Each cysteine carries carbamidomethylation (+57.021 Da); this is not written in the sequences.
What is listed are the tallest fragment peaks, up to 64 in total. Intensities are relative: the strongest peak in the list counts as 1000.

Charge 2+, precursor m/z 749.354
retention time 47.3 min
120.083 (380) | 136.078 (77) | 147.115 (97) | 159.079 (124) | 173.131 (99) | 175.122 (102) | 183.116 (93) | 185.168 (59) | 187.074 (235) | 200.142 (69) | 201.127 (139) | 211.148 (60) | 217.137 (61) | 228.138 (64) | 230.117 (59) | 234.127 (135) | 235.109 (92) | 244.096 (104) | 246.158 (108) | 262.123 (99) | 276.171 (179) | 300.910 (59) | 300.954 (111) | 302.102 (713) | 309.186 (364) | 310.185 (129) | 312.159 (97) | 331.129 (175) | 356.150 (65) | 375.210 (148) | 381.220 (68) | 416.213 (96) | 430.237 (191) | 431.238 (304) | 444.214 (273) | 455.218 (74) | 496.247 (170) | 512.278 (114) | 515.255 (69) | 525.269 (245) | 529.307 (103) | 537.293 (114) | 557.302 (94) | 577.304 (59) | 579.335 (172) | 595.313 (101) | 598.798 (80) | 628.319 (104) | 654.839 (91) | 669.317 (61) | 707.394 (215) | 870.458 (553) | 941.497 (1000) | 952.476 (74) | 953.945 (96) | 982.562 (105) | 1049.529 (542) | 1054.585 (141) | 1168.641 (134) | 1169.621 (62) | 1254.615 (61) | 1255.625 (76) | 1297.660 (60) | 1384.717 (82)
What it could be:
  DADFPEEVVN[Deamidated]AYK | almost certain, 99%
Modified residues: deamidation on N10
Elemental formula: C67H96N14O25
Theoretical neutral mass: 1496.6671 Da
Explained intensity: 31%
Bond coverage: 8 of 12
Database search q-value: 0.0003
Protein: Peptidyl-prolyl cis-trans isomerase (BTBSAS_220004, A0A1D2LSK3)
Protein positions: 132-144
Observed mass: 1496.693 Da
Fragment assignments: 147.115 is y1; 381.220 is y3; 496.247 is y4; 595.313 is y5; 952.476 is y8; 1049.529 is y9; 525.269 is y9²⁺; 598.798 is y10²⁺; 187.074 is b2; 302.102 is b3; 159.079 is a2; 356.150 is int PEE; 455.218 is int PEEV; 669.317 is int PEEVVN[Deamidated]; 120.083 is imm. F; 136.078 is imm. Y

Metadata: Sample details: material: bacterial cells; medium: meat simulation medium; time: exponential growth phase. Proteins were proteolysed with trypsin. The instrument was Q Exactive HF-X, and the fragmentation method was HCD.